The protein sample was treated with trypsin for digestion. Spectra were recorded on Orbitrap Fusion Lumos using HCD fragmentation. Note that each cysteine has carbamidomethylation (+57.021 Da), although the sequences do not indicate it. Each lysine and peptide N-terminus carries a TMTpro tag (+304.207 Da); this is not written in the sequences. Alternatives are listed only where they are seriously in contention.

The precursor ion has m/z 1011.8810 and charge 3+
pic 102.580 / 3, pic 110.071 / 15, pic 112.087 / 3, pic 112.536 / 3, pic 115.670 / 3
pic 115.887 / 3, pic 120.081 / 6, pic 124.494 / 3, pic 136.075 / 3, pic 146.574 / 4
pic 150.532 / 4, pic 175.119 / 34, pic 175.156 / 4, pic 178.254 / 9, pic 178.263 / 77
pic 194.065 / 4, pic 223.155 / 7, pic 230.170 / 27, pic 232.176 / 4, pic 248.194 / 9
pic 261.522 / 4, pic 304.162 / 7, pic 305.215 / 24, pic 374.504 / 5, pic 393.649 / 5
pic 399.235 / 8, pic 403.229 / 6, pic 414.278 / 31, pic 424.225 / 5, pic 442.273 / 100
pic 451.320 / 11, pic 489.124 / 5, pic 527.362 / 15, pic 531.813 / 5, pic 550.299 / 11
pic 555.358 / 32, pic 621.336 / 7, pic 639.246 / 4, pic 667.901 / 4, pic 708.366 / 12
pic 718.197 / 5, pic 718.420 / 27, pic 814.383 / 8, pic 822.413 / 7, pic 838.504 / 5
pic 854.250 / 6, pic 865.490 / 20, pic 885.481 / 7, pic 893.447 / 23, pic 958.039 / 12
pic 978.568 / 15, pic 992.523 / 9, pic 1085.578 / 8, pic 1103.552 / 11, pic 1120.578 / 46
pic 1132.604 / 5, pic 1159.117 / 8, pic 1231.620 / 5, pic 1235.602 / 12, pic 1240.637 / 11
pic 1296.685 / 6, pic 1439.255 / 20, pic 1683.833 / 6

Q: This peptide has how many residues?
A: 21 residues long.

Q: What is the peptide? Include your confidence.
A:
#1 HIYFITGETKDQVANSAFVER, confident, 99%

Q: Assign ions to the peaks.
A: 175.12 [y(1)], 304.16 [y(2)], 403.23 [y(3)], 550.30 [y(4)], 621.34 [y(5)], 708.37 [y(6)], 822.41 [y(7)], 893.45 [y(8)], 992.52 [y(9)], 1120.58 [y(10)], 1235.60 [y(11)], 1296.69 [y(20)^2], 442.27 [b(1)], 555.36 [b(2)], 718.42 [b(3)], 865.49 [b(4)], 978.57 [b(5)], 1103.55 [y(10)-NH3], 1231.62 [y(19)-NH3^2], 414.28 [a(1)], 527.36 [a(2)], 424.23 [internal-IYF], 110.07 [immonium H], 112.09 [immonium R-NH3], 120.08 [immonium F], 136.08 [immonium Y], 305.22 [cleaved tag]

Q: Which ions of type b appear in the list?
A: b1, b2, b3, b4 and b5.

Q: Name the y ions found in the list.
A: y1, y2, y3, y4, y5, y6, y7, y8, y9, y10, y11 and y20.

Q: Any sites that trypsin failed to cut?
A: Yes, 1: after K10.